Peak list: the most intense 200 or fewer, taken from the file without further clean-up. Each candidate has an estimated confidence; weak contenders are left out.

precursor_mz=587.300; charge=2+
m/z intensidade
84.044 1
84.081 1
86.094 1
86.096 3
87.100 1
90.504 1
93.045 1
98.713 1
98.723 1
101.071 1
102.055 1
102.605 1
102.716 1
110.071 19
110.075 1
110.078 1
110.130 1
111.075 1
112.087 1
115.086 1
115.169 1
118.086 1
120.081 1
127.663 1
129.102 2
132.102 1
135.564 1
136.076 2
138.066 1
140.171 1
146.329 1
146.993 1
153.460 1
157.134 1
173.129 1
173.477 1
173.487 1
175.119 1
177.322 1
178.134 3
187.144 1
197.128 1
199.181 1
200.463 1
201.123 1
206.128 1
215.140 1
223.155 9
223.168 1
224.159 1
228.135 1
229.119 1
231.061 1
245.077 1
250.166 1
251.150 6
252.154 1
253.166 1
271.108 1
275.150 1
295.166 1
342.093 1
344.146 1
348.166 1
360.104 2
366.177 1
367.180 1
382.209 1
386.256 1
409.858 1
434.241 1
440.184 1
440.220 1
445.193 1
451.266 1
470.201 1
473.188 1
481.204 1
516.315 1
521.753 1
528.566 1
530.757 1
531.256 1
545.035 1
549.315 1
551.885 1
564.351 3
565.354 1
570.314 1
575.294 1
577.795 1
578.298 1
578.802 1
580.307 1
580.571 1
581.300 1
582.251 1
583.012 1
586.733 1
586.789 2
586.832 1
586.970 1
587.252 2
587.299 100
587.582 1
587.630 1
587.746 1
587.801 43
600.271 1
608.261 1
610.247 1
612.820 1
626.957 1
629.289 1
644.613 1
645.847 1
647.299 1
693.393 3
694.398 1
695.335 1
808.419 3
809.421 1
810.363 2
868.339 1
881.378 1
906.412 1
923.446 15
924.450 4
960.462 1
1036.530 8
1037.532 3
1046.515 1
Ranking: {"HLDDEIRYI": "confident"}
Modified residues: none
Molecular formula: C52H80N14O17
Matched intensity: 69%
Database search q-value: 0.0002
Source protein: Acireductone dioxygenase (ADI1, Q9BV57)
Protein's organism: Homo sapiens
Precursor neutral mass: 1172.585 Da
Fragment ions: 132.102 (y1) | 295.166 (y2) | 451.266 (y3) | 564.351 (y4) | 693.393 (y5) | 808.419 (y6) | 923.446 (y7) | 1036.530 (y8) | 251.150 (b2) | 366.177 (b3) | 481.204 (b4) | 610.247 (b5) | 440.220 (b7²⁺) | 521.753 (b8²⁺) | 434.241 (y3-NH3) | 906.412 (y7-NH3) | 348.166 (b3-H2O) | 223.155 (a2) | 582.251 (a5) | 578.298 (precursor-H2O²⁺) | 587.299 (precursor²⁺) | 201.123 (int LD-CO) | 229.119 (int LD) | 231.061 (int DD) | 245.077 (int DE) | 342.093 (int DDE-H2O) | 344.146 (int LDD) | 360.104 (int DDE) | 473.188 (int LDDE) | 84.044 (immonium E-H2O) | 86.096 (immonium L/I) | 102.055 (immonium E) | 110.071 (immonium H) | 112.087 (immonium R-NH3) | 136.076 (immonium Y) | 87.100 (immonium L/I iso1) | 224.159 (a2 iso1) | 252.154 (b2 iso1) | 367.180 (b3 iso1) | 565.354 (y4 iso1) | 578.802 (precursor-H2O²⁺ iso1) | 694.398 (y5 iso1) | 809.421 (y6 iso1) | 924.450 (y7 iso1) | 1037.532 (y8 iso1)

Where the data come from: The sample was prepared from Homo sapiens. Undigested sample; no protease applied. The measurements used Orbitrap Fusion as the mass spectrometer and HCD for fragmentation.